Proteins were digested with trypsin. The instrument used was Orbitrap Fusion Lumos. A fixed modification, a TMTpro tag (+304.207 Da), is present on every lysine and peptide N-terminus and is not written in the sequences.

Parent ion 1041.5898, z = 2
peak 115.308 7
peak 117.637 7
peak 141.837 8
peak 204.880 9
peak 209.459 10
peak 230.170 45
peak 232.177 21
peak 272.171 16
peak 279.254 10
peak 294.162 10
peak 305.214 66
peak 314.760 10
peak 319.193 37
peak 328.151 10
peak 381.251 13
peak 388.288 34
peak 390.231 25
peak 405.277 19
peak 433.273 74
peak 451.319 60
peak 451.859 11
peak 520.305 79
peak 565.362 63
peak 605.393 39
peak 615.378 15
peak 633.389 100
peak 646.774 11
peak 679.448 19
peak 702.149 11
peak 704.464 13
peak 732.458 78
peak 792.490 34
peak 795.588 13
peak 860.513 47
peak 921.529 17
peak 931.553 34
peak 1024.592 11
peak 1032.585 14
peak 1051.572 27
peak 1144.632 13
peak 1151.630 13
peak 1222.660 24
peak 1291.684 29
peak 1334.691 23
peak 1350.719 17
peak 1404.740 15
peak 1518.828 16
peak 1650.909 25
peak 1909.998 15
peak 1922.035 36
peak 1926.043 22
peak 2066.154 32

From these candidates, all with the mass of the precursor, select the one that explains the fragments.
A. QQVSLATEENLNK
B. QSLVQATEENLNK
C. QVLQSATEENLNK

B, peptide QSLVQATEENLNK. Matched b and y ions by option: 11 for A, 14 for B and 11 for C.

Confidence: very high
Marked peaks: 451.319 y1; 565.362 y2; 792.490 y4; 921.529 y5; 1151.630 y7; 1222.660 y8; 1350.719 y9; 433.273 b1; 520.305 b2; 633.389 b3; 732.458 b4; 860.513 b5; 931.553 b6; 1404.740 b10; 615.378 b3-H2O; 405.277 a1; 605.393 a3; 704.464 a4; 305.214 cleaved tag